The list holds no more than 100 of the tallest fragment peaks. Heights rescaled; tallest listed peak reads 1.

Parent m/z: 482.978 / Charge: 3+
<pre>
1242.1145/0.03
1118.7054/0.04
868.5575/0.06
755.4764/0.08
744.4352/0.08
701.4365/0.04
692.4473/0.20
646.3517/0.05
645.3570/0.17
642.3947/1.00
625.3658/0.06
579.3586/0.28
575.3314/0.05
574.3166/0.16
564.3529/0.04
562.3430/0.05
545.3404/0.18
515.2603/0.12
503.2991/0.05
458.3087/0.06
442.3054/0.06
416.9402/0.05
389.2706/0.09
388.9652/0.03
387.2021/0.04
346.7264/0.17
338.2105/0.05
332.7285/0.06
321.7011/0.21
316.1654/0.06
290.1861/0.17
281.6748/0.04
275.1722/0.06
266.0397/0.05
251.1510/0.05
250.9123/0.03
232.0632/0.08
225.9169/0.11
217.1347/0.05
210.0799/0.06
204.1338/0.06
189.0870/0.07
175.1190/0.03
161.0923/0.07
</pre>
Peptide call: KTVLHLIPSGILR (99%)
Mods: none
Monoisotopic mass: 1445.9082 Da
Matched intensity: 60%
Cleavages seen: 8 of 12
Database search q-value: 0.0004
Precursor neutral mass: 1445.912 Da
Annotation: 175.12 = y1 | 458.31 = y4 | 545.34 = y5 | 642.39 = y6 | 321.70 = y6(2+) | 755.48 = y7 | 868.56 = y8 | 1118.71 = y10 | 442.31 = b4 | 579.36 = b5 | 290.19 = b5(2+) | 692.45 = b6 | 346.73 = b6(2+) | 625.37 = y6-NH3 | 281.67 = b5-NH3(2+) | 338.21 = b6-NH3(2+) | 251.15 = int. LH

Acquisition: The study profiles lysine acetylation across the proteome of the Acinetobacter baumannii phage vB_AbaM_DLP3. It compares purified phage particles with phage-infected host cells sampled 15 minutes after infection, and tests several protein solubilisation methods (urea, RapiGest, deoxycholate) to improve coverage. Digestion was done with trypsin. Instrument: Q Exactive HF (fragmentation by HCD).